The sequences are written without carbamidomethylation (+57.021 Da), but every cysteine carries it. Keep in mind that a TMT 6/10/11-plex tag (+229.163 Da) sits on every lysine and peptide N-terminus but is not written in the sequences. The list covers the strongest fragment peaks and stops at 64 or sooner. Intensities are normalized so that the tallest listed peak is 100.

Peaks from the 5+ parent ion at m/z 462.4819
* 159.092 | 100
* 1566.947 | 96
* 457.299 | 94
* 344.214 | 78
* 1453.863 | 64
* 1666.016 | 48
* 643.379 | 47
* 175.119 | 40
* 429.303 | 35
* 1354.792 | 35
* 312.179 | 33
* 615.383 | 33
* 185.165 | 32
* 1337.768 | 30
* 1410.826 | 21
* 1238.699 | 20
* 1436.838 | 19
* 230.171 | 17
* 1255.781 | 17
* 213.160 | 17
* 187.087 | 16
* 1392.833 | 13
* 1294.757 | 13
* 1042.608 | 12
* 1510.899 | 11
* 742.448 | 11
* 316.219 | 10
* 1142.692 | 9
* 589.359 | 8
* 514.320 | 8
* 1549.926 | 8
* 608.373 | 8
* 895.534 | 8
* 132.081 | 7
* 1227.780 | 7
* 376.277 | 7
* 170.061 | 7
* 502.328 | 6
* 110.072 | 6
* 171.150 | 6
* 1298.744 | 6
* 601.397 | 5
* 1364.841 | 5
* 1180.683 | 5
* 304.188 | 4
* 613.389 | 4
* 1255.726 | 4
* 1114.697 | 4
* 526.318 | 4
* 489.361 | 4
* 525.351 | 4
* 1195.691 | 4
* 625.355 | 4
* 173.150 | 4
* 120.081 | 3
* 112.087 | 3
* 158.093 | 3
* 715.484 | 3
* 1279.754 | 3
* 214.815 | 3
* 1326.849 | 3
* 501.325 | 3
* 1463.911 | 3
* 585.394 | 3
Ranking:
1) NLWVLVVGRFPKEHR, confident, 99%
Modifications: only the fixed ones
Formula: C103[13C]8H176N28[15N]2O23
Theoretical neutral mass: 2307.3734 Da
Precursor mass error: -0.1 ppm
Backbone bonds with an ion: 11 of 14
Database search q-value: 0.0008
Protein's organism: Homo sapiens
Order taken from the database: G8-R9, P11-E13
Matched peaks:
imm. H 110.072
imm. R-NH3 112.087
imm. F 120.081
y1-NH3 158.093
imm. W 159.092
y1 175.119
internal VL-CO 185.165
internal VL 213.160
cleaved tag 230.171
y2 312.179
a1 316.219
b1 344.214
a2 429.303
b2 457.299
a3 615.383
b3 643.379
b4 742.448
y5 895.534
y6 1042.608
y7-H2O 1180.683
y8-NH3 1238.699
y8 1255.726
y9-NH3 1337.768
y9 1354.792
y10-NH3 1436.838
y10 1453.863
y11-NH3 1549.926
y11 1566.947
y12 1666.016

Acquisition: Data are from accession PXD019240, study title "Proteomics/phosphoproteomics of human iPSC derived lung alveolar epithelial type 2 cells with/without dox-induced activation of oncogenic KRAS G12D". Sample: Homo sapiens. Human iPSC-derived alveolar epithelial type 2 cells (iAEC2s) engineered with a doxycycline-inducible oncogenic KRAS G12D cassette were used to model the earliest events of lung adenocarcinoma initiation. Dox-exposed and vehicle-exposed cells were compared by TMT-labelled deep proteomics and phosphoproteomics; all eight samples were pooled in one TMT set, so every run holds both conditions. The sample: strain: iPSC line with NKX2-1 GFP and SFTPC tdTomato reporters; material: iPSC-derived alveolar epithelial type 2 cells; genotype: doxycycline-inducible KRAS G12D in AAVS1; extract: whole proteome; tmt mix: doxycycline vs vehicle. The proteins had been digested by trypsin. The data come from Q Exactive HF-X. Fragments with a clear isotope pattern were recalculated as singly charged ions.